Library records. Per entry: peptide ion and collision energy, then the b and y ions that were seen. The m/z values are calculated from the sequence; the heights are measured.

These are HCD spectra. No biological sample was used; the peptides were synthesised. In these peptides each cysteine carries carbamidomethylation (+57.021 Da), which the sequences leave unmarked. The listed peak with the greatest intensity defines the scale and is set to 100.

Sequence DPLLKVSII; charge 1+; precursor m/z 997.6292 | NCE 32
213.087 11 b2
326.171 100 b3
439.255 50 b4
559.381 18 y5
567.350 13 b5
666.419 48 b6
672.465 4 y6
753.451 16 b7
866.535 5 b8
882.602 7 y8

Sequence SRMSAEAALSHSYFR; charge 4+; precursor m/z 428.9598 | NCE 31
175.119 18 y1
244.140 22 b2
322.187 6 y2
327.503 2 y8+++
331.650 2 b6++
355.174 63 y5++
375.181 13 b3
398.690 88 y6++
455.233 63 y7++
462.213 59 b4
485.251 21 y3
490.751 69 y8++
526.270 64 y9++
533.250 100 b5
572.283 92 y4
590.791 6 y10++
662.293 60 b6
709.342 43 y5
733.330 14 b7
796.374 86 y6
804.367 2 b8
909.458 15 y7
980.495 7 y8

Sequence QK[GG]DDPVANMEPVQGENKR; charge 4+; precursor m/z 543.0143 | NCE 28
175.119 4 y1
301.132 1 b4++
349.659 16 b5++
366.193 1 y6++
396.533 2 y10+++
399.193 6 b6++
415.728 2 y7++
417.257 2 y3
434.547 2 y11+++
434.712 5 b7++
464.254 74 y8++
491.733 3 b8++
523.600 2 y14+++
528.775 20 y9++
594.296 33 y10++
600.284 2 y16+++
601.258 15 b4
603.321 15 y5
651.317 48 y11++
686.836 100 y12++
698.310 22 b5
731.379 16 y6
736.370 4 y13++
797.379 13 b6
830.448 4 y7
868.416 7 b7
927.501 53 y8
982.459 3 b8
1056.543 7 y9

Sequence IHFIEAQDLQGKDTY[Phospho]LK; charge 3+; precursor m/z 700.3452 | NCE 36
147.113 51 y1
251.150 100 b2
260.197 22 y2
398.219 50 b3
503.227 14 y3
511.303 7 b4
573.284 6 y9++
598.309 6 b10++
604.274 30 y4
640.345 12 b5
711.382 6 b6
719.301 26 y5
730.345 14 y12++
794.866 6 y13++
839.441 5 b7
847.396 6 y6
851.408 5 y14++
904.418 50 y7
924.943 16 y15++
954.468 21 b8
1067.552 13 b9
1145.560 7 y9
1260.587 12 y10

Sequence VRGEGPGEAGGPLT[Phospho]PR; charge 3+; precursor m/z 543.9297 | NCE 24
175.119 5 y1
272.172 49 y2
298.661 8 b6++
327.172 8 b7++
332.165 75 y5++
360.676 41 y6++
389.186 20 y7++
391.693 60 b8++
424.705 21 y8++
427.212 41 b9++
442.241 8 b4
453.186 9 y3
455.723 22 b10++
484.233 19 b11++
499.262 24 b5
566.270 14 y4
653.337 22 b7
663.323 68 y5
720.344 35 y6
765.857 13 y15++
777.365 100 y7
782.379 78 b8
848.403 31 y8
853.416 28 b9
910.438 16 b10
967.459 26 b11
1034.467 4 y10

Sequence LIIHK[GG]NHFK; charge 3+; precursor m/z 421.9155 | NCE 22
147.113 1 y1
227.175 10 b2
294.181 2 y2
394.214 1 y5++
462.744 17 y6++
485.783 2 b7++
519.286 100 y7++
545.283 1 y4
575.828 35 y8++
787.421 4 y5
924.480 1 y6

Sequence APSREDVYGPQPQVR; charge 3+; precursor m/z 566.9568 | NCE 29
169.097 2 b2
175.119 4 y1
250.153 8 y4++
274.187 2 y2
328.654 6 b6++
362.709 40 y6++
378.188 4 b7++
391.219 15 y7++
402.246 2 y3
412.230 1 b4
459.719 2 b8++
472.751 6 y8++
488.230 5 b9++
499.299 100 y4
536.757 2 b10++
600.786 3 b11++
627.357 11 y5
656.300 17 b6
724.410 37 y6
755.368 38 b7
765.887 9 y13++
781.432 42 y7
814.413 6 y14++
918.432 35 b8
944.495 8 y8
975.453 50 b9
1200.564 4 b11